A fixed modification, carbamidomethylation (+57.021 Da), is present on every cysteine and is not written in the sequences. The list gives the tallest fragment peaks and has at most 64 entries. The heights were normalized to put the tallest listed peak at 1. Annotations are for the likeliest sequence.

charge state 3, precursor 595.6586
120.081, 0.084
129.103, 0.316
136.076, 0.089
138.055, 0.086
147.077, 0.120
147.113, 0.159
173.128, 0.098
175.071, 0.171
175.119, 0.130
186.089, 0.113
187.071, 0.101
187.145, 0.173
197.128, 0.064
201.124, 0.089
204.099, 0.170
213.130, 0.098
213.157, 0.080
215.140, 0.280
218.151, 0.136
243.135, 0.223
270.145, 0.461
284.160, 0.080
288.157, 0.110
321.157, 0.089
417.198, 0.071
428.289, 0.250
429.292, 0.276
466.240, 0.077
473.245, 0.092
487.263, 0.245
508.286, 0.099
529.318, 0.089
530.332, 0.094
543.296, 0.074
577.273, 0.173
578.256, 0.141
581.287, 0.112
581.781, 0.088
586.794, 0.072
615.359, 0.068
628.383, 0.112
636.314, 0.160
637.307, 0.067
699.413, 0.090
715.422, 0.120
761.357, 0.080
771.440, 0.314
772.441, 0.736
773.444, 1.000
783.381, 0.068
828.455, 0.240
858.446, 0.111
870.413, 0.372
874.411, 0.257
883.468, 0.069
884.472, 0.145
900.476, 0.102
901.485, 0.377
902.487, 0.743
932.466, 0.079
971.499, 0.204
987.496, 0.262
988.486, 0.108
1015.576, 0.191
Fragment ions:
175.119	y1 +R
487.263	y4 +PNT
615.359	y5 +K
858.446	y7 +NE
529.318	b5
628.383	b6 +V
699.413	b7 +A
828.455	b8 +E
Top hit: RSITAVAEVNEKPNTR
Assignment confidence: 0.90
Theoretical neutral mass: 1783.9541 Da; Precursor error: -0.0 ppm; Bond coverage: 8 of 15; Protein: Regucalcin (rgn, Q6TLF6); Position in protein: 85-100; Taxon: Danio rerio; Precursor neutral mass: 1783.954 Da

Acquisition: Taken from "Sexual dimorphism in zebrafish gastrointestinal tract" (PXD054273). The material is from Danio rerio. Digestion enzyme: trypsin. Fragmentation by HCD; spectra measured on Q Exactive HF.